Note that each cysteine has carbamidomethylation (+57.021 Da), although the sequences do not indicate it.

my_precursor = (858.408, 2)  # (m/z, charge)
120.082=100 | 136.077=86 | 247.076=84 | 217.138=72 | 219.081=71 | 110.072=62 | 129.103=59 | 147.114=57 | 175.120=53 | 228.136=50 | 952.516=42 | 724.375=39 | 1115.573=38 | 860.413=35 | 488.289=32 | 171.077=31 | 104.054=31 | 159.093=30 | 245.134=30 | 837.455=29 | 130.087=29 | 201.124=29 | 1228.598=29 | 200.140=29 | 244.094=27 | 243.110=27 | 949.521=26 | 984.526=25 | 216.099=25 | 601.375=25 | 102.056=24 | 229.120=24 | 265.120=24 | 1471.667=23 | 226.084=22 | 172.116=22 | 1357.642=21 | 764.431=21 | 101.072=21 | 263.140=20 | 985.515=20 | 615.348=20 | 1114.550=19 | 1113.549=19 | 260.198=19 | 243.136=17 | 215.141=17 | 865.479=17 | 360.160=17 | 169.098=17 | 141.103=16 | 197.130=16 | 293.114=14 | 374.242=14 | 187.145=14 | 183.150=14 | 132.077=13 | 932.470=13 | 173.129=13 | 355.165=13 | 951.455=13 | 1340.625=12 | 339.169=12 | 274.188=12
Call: MLNEDEFLSEYGIR (confident)
Modified residues: none; Molecular formula: C75H114N18O26S; Theoretical neutral mass: 1714.7872 Da; Intensity explained: 29%; Bonds covered: 7 of 13; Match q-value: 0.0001; From protein: Mannosyl-oligosaccharide glucosidase (CAALFM_C303410CA, Q5AED0); Location: 726-739; Measured neutral mass: 1714.801 Da
Assigned peaks:
ion	m/z
imm(E)	102.056
imm(M)	104.054
imm(F)	120.082
imm(Y)	136.077
y1	175.120
a2	217.138
b2	245.134
y6	724.375
y7	837.455
y8	984.526
y10	1228.598
y11-NH3	1340.625
y11	1357.642
Probable co-eluting peptide: DMINQYSTYLNNLK/2 at m/z 858.92, with y1 147.114, b2 247.076, y2 260.198, b3 360.160, y3 374.242, y4 488.289, y5 601.375, y8 952.516

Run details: This sample is of Candida albicans origin. Conditions of this sample: material: isolated mitochondria; extract: FASP trypsin digest. Proteins were digested with trypsin. Mass spectrometer: LTQ Orbitrap Elite. Fragmentation method: HCD.